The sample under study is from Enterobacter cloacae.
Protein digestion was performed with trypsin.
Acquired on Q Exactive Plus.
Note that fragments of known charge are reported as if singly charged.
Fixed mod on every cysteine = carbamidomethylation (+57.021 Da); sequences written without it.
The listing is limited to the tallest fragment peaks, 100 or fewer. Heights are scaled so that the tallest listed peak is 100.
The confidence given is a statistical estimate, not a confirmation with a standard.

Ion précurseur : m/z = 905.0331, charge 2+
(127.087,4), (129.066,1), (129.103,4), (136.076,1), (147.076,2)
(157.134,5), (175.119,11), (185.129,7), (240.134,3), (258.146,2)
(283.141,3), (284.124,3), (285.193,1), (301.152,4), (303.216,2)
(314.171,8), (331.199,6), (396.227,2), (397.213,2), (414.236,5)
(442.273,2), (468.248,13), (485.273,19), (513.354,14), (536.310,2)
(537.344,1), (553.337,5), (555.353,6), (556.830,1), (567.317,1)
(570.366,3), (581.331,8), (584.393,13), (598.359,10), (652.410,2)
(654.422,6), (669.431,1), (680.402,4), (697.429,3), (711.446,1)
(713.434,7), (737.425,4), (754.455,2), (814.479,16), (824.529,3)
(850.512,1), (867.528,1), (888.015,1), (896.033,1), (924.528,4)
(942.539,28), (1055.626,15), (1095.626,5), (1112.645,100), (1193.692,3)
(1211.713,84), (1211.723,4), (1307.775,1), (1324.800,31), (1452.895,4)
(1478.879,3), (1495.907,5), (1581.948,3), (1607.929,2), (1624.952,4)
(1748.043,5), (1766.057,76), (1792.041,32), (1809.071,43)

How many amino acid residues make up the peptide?
16 amino acid residues.

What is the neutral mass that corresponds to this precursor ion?
It is 1808.052 Da, since (m/z − 1.00728) × 2 gives that value.

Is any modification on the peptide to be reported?
Yes, the peptide is modified: carbamylation on K4.

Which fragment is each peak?
175.119 [y1]; 303.216 [y2]; 513.354 [y4]; 584.393 [y5]; 713.434 [y6]; 814.479 [y7]; 942.539 [y8]; 1055.626 [y9]; 1112.645 [y10]; 556.830 [y10^2+]; 1211.713 [y11]; 1324.800 [y12]; 1495.907 [y13]; 1624.952 [y14]; 185.129 [b2]; 314.171 [b3]; 485.273 [b4]; 598.359 [b5]; 697.429 [b6]; 754.455 [b7]; 867.528 [b8]; 924.528 [y8-H2O]; 1095.626 [y10-NH3]; 1193.692 [y11-H2O]; 1307.775 [y12-NH3]; 1478.879 [y13-NH3]; 1607.929 [y14-NH3]; 468.248 [b4-NH3]; 581.331 [b5-NH3]; 680.402 [b6-NH3]; 737.425 [b7-NH3]; 850.512 [b8-NH3]; 157.134 [a2]; 570.366 [a5]; 669.431 [a6]; 896.033 [prec-H2O^2+]; 1809.071 [prec]; 283.141 [int EK[Carbamyl]-H2O]; 285.193 [int K[Carbamyl]I]; 301.152 [int EK[Carbamyl]]; 396.227 [int LEK[Carbamyl]-H2O]; 414.236 [int LEK[Carbamyl]]

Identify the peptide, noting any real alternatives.
  ALEK[Carbamyl]IVGLQTEAPLKR: 90%

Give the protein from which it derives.
Formate acetyltransferase (WP5S18C02_16880, A0A6S5JQE4), residues 93 to 108; it is shared, with other genes numbering 2.

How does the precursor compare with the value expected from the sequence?
The theoretical m/z is 905.0333, which gives an error of -0.2 ppm.